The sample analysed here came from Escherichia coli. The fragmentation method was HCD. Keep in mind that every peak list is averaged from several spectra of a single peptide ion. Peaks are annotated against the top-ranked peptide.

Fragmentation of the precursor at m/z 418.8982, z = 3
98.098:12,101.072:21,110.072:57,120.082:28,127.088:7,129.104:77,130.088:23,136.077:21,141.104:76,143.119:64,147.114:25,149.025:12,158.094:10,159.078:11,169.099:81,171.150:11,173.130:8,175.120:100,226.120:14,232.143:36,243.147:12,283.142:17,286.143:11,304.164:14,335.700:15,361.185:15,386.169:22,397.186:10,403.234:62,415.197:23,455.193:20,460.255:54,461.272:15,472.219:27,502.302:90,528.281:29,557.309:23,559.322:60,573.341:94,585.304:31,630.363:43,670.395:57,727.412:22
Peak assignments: {"y(1) +R": 175.120, "y(2) +E": 304.164, "y(3) +V": 403.234, "y(4) +V": 502.302, "y(5) +A": 573.341, "y(6) +P": 670.395, "y(6)^2": 335.700, "b(3) +[Carbamidomethyl]-NKD": 415.197, "b(4) +G": 472.219, "b(5) +I": 585.304, "y(1)-NH3": 158.094, "b(2)-NH3": 283.142, "b(3)-H2O": 397.186, "b(4)-NH3": 455.193, "a(5)": 557.309, "internal PA-CO": 141.104, "internal PA": 169.099, "internal DGI": 286.143}
Interpretation: [Carbamidomethyl]-NKDGIPAVVER
Match confidence: leaning
Runners-up: NKD[Carbamidomethyl]GIPAVVER (doubtful); NK[Carbamidomethyl]DGIPAVVER (doubtful)
These differ only in where the modification sits.
Organism: Escherichia coli